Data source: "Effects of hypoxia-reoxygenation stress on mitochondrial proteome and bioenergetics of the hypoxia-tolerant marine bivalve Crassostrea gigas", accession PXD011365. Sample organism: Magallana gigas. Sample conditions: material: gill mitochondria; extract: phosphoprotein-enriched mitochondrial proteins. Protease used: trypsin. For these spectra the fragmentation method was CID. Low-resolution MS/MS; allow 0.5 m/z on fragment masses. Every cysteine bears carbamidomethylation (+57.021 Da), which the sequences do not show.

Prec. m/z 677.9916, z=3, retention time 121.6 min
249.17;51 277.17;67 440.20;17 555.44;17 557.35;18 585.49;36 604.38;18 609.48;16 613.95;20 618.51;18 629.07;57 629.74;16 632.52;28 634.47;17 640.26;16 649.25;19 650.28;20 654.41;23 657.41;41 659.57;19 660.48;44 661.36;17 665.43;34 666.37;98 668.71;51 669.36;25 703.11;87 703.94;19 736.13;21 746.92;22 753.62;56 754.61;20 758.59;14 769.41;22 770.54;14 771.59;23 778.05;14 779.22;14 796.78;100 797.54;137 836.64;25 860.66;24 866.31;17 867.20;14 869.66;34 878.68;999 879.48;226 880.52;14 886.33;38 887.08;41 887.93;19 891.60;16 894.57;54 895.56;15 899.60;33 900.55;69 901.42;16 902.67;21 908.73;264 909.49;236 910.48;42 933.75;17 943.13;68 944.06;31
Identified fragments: 654.41: y10(2+), 703.11: y11(2+), 753.62: y12(2+), 796.78: y13(2+), 878.68: y14(2+), 943.13: y15(2+), 277.17: b2, 249.17: a2
First choice: FEYSTPWESFPNFRPK
Probability correct: 0.99
Molecular formula: C98H130N22O26
Precursor mass error: +0.2 ppm
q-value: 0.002
Observed mass: 2030.953 Da
Stretches of unproven order: W7-K16